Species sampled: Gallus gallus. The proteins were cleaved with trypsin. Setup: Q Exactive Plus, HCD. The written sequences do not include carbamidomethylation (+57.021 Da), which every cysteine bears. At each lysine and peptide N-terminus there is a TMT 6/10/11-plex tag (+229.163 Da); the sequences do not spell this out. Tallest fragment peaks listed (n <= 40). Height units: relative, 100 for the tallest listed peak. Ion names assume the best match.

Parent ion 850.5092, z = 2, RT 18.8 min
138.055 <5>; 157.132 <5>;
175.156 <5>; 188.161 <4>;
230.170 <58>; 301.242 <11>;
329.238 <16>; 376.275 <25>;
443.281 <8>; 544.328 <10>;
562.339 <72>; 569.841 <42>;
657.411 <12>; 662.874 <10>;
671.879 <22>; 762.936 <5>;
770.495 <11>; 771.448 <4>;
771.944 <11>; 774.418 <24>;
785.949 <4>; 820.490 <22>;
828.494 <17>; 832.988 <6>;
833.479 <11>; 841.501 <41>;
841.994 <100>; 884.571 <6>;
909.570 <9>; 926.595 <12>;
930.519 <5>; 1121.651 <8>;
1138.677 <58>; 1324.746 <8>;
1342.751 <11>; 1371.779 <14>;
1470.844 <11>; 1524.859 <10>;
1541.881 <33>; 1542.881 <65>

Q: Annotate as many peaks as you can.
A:
  230.170 cleaved tag
  301.242 a1
  329.238 b1
  376.275 y1
  443.281 b2
  544.328 b3
  562.339 y3
  569.841 b8++
  657.411 b4
  662.874 b10++
  770.495 b5
  774.418 y5
  841.501 p-H2O++
  841.994 p-NH3++
  909.570 b6-NH3
  926.595 b6
  930.519 y6
  1121.651 b8-NH3
  1138.677 b8
  1324.746 b10
  1371.779 y10

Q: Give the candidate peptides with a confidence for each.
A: VNTLIRPDGEK
Chance of being right: 99%

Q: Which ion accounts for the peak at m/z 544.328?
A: m/z 544.328 is b3: the first 3 residues (VNT), charge 1+.